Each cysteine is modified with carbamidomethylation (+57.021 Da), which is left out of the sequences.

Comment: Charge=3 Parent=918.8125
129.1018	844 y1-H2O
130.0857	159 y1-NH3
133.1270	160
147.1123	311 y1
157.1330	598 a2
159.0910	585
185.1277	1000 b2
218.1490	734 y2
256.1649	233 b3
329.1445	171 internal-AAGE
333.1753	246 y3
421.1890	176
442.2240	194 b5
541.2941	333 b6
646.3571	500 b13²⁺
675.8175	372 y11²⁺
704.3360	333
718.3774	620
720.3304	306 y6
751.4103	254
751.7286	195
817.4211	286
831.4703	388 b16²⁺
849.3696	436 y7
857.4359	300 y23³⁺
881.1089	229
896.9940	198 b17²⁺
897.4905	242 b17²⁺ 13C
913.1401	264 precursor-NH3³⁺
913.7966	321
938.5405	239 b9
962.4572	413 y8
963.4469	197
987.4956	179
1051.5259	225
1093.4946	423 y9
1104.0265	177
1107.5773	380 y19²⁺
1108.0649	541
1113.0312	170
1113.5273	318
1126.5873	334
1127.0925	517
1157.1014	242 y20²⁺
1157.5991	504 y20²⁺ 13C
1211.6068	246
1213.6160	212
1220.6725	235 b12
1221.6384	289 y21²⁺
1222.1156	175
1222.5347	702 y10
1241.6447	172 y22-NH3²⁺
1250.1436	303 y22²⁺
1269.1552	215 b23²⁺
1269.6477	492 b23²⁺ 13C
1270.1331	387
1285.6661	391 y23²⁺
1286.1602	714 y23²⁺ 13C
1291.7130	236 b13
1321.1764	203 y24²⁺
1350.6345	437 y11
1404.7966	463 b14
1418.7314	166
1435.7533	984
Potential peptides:
1. IAAGEVIQRPANAIKEMIENCLDAK (0.99)
Molecular formula: C117H200N34O38S2
Precursor mass error: -1.7 ppm
Share of listed intensity explained: 65%
Organism: Homo sapiens
Observed mass: 2753.416 Da
Order taken from the database: I7-R9, P10-N12, N20-L22

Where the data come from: The sample was obtained from Homo sapiens. Cleaved with trypsin. MS2 fragmentation method: HCD.